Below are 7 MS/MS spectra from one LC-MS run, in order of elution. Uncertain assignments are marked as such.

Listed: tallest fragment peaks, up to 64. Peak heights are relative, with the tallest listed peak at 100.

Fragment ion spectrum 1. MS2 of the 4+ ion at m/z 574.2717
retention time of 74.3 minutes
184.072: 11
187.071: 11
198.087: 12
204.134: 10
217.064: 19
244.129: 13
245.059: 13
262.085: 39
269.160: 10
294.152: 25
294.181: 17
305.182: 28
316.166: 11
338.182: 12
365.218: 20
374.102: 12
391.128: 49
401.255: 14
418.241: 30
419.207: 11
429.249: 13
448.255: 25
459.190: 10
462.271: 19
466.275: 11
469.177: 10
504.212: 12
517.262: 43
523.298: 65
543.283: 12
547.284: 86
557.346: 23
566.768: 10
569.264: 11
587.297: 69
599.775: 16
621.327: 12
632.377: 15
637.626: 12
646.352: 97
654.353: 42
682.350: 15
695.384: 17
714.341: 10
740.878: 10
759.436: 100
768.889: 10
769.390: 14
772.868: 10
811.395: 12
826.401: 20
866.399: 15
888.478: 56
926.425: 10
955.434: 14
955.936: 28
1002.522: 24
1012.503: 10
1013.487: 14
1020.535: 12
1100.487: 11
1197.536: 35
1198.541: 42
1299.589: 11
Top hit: AGSGIGFYDKTPSSDESEYRK
Estimated confidence: 0.90
Mods: none; Protein's organism: Chlorobaculum tepidum; Neutral mass: 2293.058 Da; Residues the ladder does not order: A1-T11, S17-E18, Y19-K21
What each peak is: b3-H2O = 198.087; y3 = 466.275; y5 = 682.350; y6 = 811.395; y7 = 926.425; y9 = 1100.487; y10 = 1197.536; y10 isotope = 1198.541

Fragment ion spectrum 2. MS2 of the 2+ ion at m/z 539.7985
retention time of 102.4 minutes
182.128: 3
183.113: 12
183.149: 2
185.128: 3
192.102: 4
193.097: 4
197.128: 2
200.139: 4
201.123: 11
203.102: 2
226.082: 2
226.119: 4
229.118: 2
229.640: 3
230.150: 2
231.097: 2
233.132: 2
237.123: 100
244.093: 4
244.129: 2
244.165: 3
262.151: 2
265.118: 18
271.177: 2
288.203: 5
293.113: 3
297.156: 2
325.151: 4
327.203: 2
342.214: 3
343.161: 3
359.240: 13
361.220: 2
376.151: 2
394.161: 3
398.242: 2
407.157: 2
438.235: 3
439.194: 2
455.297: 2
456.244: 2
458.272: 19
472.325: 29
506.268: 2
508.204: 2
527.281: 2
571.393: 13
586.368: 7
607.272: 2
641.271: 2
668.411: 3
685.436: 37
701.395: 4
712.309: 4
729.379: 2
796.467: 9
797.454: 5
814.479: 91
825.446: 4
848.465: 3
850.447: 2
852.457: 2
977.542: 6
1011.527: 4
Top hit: TYENVLALR
Estimated confidence: 0.99
Mods: none; Protein's organism: Chlorobaculum tepidum; Neutral mass: 1077.582 Da; Residues the ladder does not order: L8-R9
What each peak is: int. LA = 185.128; int. EN-H2O = 226.082; a2 = 237.123; int. EN = 244.093; b2 = 265.118; y2-NH3 = 271.177; y2 = 288.203; int. YE = 293.113; int. ENV-H2O = 325.151; int. NVL = 327.203; y3-NH3 = 342.214; int. ENV = 343.161; y3 = 359.240; b3-H2O = 376.151; b3 = 394.161; int. NVLA = 398.242; int. YEN = 407.157; y4-NH3 = 455.297; int. ENVL = 456.244; y4 = 472.325; b4 = 508.204; y5 = 571.393; b5 = 607.272; y6-NH3 = 668.411; y6 = 685.436; y7-H2O = 796.467; y7-NH3 = 797.454; y7 = 814.479; y8 = 977.542

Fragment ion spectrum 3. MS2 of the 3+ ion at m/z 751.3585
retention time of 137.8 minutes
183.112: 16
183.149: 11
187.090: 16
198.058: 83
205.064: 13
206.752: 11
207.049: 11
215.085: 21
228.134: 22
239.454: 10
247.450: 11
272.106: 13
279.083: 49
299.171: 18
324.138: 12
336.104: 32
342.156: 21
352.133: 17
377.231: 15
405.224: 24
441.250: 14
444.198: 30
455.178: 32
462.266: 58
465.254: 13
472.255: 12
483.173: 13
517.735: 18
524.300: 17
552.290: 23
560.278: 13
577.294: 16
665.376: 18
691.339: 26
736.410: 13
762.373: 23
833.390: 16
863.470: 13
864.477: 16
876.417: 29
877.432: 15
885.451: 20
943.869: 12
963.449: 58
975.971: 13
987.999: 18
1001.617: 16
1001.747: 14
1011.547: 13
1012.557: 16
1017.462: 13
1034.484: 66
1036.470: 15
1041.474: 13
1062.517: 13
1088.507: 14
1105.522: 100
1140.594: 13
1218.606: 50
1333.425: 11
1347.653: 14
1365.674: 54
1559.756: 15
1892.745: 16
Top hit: M(ox)MGFPIGHFIAASNANDSVTR
Estimated confidence: 0.60
Close rivals: MM(ox)GFPIGHFIAASNANDSVTR [0.40]
Same sequence; the site is what is uncertain.
Protein's organism: Chlorobaculum tepidum; Neutral mass: 2251.054 Da
What each peak is (best match): b2-CH4SO = 215.085; b3-CH4SO = 272.106; b2 = 279.083; b3 = 336.104; int. GHF = 342.156; int. PIGH = 405.224; b8++ = 444.198; a4 = 455.178; y4 = 462.266; b4 = 483.173; b9++ = 517.735; int. PIGHF = 552.290; y5 = 577.294; int. PIGHFI = 665.376; y6 = 691.339; y7 = 762.373; y8 = 876.417; y17++ = 885.451; y9 = 963.449; y10-NH3 = 1017.462; y10 = 1034.484; y11 = 1105.522; y12 = 1218.606; y13-H2O = 1347.653; y13 = 1365.674; y15 = 1559.756

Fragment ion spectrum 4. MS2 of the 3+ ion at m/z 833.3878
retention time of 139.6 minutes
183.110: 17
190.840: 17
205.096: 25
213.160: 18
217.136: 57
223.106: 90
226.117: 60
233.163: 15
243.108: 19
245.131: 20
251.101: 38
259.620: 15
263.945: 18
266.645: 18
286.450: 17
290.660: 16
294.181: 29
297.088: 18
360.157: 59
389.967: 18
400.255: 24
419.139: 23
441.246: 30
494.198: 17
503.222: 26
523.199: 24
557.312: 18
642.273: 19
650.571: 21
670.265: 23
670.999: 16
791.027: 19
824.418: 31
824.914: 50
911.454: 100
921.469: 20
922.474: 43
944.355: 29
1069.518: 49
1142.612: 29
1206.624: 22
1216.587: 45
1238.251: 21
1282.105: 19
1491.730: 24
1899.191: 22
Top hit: SYAGFTDSDPQIFGTPYNQYVK
Estimated confidence: 0.60
Neutral mass: 2497.142 Da
What each peak is: a2 = 223.106; b2 = 251.101; int. TDSD = 419.139; int. PYNQ = 503.222; y7 = 911.454; b9 = 944.355; y9 = 1069.518; y10 = 1216.587

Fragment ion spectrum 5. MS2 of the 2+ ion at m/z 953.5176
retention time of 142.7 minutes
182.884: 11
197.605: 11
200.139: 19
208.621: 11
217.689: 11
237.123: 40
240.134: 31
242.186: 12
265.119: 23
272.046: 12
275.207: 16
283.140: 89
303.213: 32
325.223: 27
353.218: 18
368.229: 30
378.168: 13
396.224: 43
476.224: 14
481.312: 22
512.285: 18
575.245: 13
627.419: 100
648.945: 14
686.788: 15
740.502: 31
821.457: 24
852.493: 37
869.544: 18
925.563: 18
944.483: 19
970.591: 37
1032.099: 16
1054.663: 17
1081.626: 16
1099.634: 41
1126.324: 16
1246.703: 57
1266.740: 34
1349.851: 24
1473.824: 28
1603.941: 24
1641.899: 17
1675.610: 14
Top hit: TYPANLFETEIPAALKK
Estimated confidence: 0.99
Mods: none; Protein's organism: Chlorobaculum tepidum; Neutral mass: 1905.021 Da; Residues the ladder does not order: T1-Y2, P3-A4, N5-L6, P12-L15
What each peak is: a2 = 237.123; int. PAA = 240.134; b2 = 265.119; y2 = 275.207; int. PAN = 283.140; int. IPAA = 353.218; int. FET = 378.168; int. PANL = 396.224; int. PAALK = 481.312; y6 = 627.419; y7 = 740.502; y15++ = 821.457; y8 = 869.544; y9 = 970.591; y10-H2O = 1081.626; y10 = 1099.634; y11 = 1246.703; y13 = 1473.824

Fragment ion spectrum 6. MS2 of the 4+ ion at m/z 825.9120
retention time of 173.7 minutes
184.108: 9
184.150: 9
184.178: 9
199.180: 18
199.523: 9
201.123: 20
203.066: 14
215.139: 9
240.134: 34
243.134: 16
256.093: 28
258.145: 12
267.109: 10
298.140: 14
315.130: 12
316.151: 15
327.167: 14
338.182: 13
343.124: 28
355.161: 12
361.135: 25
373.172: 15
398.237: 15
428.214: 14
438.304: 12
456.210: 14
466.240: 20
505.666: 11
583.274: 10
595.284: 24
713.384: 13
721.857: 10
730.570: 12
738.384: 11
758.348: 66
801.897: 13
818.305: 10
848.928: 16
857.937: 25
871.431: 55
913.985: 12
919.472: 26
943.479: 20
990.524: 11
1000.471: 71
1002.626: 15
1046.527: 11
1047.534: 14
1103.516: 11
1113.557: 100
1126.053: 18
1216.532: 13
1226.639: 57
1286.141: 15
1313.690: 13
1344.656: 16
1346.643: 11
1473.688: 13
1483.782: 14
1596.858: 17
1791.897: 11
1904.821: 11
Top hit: GTDSIGSIDYAKEHTELEKIIELYEQYR
Estimated confidence: 0.90
Mods: none; Protein's organism: Chlorobaculum tepidum; Neutral mass: 3299.619 Da; Residues the ladder does not order: G1-S4, I5-H14, T15-E16, E18-K19, Y27-R28
What each peak is: int. SI = 201.123; int. DS = 203.066; int. EL-CO = 215.139; int. KE-H2O = 240.134; int. EL = 243.134; b3-H2O = 256.093; int. KE = 258.145; int. EH = 267.109; int. DSI-H2O = 298.140; int. DSI = 316.151; y2 = 338.182; b4-H2O = 343.124; b4 = 361.135; int. DSIG = 373.172; b5-H2O = 456.210; y3 = 466.240; y4 = 595.284; y5 = 758.348; y6 = 871.431; y14++ = 913.985; y7 = 1000.471; y8 = 1113.557; y9 = 1226.639; y11 = 1483.782; y12 = 1596.858

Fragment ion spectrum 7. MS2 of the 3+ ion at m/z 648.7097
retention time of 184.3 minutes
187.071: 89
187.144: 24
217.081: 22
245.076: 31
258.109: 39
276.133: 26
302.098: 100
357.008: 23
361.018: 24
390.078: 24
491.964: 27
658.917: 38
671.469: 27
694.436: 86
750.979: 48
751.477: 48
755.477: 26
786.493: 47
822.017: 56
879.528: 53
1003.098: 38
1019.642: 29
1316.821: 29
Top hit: DADAALAGLKEKLFQLLK
Estimated confidence: 0.90
Mods: none; Protein's organism: Chlorobaculum tepidum; Neutral mass: 1943.107 Da; Residues the ladder does not order: D1-A2, G8-Q15, L16-K18
What each peak is: b2 = 187.071; y3++ = 187.144; int. ADA = 258.109; int. FQ = 276.133; b3 = 302.098; y11++ = 658.917; y12++ = 694.436; y13++ = 750.979; y13++ isotope = 751.477; y14++ = 786.493; y15++ = 822.017; y16++ = 879.528; y11 = 1316.821

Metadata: Sample: Chlorobaculum tepidum TLS. Recorded for this sample: material: whole cell lysate; time: 40 hours post incubation. The protease here was trypsin. Fragmentation: HCD.